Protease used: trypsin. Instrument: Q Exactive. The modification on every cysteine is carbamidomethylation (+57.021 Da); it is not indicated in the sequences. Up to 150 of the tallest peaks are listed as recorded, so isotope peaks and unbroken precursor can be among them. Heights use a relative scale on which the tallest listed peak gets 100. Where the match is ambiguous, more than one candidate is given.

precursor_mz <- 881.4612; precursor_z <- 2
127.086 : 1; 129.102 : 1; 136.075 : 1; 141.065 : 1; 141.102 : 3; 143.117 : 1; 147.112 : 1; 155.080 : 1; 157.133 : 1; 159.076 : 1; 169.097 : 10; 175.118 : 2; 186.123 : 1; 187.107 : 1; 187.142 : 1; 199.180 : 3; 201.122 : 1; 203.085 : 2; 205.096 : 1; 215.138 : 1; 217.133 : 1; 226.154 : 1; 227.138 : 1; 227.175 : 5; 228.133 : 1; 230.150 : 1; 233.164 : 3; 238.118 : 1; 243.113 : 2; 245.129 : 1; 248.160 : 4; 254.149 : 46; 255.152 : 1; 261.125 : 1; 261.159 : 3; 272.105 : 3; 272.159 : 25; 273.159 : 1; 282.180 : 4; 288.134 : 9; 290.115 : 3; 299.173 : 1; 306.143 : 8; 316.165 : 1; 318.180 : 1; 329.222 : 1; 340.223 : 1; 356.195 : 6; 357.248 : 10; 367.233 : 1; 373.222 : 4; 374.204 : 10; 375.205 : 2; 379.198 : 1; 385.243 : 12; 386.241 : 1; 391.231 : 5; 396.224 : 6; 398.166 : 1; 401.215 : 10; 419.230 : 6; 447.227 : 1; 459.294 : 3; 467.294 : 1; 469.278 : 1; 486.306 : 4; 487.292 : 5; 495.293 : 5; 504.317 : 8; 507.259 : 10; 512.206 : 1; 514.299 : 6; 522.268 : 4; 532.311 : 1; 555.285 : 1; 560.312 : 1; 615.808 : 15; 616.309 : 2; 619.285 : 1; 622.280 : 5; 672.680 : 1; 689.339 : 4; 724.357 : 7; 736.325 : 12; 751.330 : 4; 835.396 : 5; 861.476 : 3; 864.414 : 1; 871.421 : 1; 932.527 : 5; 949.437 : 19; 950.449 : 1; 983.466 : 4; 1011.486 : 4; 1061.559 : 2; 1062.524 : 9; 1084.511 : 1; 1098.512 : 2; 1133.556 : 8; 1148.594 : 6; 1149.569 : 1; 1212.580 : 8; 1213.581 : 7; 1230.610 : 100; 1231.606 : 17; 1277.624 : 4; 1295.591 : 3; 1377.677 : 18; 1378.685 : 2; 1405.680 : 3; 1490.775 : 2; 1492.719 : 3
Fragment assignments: no ion series assigned
Peptide candidates: no confident match
Neutral mass: 1760.908 Da